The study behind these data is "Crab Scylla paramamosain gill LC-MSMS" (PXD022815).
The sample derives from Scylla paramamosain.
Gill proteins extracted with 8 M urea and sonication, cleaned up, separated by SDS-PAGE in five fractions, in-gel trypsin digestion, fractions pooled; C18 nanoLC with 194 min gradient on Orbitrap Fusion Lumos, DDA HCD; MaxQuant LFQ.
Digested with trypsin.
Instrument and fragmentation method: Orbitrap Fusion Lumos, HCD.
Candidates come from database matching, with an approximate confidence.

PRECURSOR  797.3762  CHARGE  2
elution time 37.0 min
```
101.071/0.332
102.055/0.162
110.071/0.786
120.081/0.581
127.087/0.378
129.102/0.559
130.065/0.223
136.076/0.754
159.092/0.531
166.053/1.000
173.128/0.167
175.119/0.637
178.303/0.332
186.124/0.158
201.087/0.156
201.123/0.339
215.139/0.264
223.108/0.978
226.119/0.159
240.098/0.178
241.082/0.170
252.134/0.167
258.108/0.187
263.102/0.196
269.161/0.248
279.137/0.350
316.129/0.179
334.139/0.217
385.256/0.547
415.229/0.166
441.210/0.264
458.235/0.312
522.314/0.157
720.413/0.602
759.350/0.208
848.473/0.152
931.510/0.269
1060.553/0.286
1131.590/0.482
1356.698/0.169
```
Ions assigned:
101.07,imm Q
102.06,imm E
159.09,imm W
166.05,y1
173.13,a2
201.12,b2
215.14,y2-CH4SO
279.14,y2
759.35,b7
Suggested sequence: ISGKEEDIQWEIM(+15.99) [0.60]; else anything else [0.40]
Neutral mass: 1592.738 Da